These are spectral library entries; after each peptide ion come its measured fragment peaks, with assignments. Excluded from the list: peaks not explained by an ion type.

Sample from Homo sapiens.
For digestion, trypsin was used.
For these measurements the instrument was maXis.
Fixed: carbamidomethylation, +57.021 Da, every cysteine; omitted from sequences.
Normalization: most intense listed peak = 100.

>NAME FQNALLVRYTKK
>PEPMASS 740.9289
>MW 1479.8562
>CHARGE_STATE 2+
276.14 8 "b2"
390.18 11 "b3"
461.22 5 "b4"
603.36 5 "y10++"
695.42 12 "y5"
794.49 6 "y6"
889.55 5 "y7-H2O"
907.56 4 "y7"
1003.62 4 "y8-NH3"
1020.65 17 "y8"
1187.70 10 "y10-H2O"
1205.73 21 "y10"
1316.74 6 "b11-H2O"
1480.86 100 "p"
$$$$
Estimated probability: 0.90

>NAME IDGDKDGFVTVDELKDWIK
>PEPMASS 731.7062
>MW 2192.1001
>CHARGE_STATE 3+
446.27 3 "y3"
466.27 3 "y7++"
523.79 4 "y8++"
561.30 5 "y4"
631.79 3 "b12++"
655.68 7 "y17+++"
848.38 4 "b8"
947.44 5 "b9"
983.02 2 "y17++"
1040.51 4 "y18++"
1046.56 6 "y8"
1048.50 3 "b10"
1246.68 10 "y10"
1747.85 2 "b16"
1748.85 4 "b16 M+1"
1792.94 3 "y15"
2080.02 11 "y18"
2193.10 100 "p"
$$$$
Estimated probability: 0.99